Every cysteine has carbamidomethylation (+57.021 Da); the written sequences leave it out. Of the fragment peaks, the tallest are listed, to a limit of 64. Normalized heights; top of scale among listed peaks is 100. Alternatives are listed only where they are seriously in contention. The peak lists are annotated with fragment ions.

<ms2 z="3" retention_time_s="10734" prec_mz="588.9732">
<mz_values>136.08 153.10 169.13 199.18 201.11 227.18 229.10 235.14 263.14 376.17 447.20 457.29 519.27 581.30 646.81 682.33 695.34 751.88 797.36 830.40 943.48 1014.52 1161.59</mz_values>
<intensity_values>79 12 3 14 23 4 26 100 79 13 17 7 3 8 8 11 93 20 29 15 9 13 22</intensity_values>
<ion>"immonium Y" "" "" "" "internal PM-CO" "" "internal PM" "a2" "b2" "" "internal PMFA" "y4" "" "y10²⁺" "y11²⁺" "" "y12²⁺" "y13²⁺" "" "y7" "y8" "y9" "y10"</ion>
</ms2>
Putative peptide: VYIPMFAIEEDRGPK [99%]
Calculated mass: 1763.8916 Da; Matched intensity: 85%; Bonds covered: 8 of 14; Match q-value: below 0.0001; Protein's organism: Pseudomonas putida; Measured neutral mass: 1763.898 Da

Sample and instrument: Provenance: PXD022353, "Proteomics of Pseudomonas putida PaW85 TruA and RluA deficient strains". Derived from Pseudomonas putida KT2440. The digestion used trypsin. The spectra were recorded on LTQ Orbitrap XL.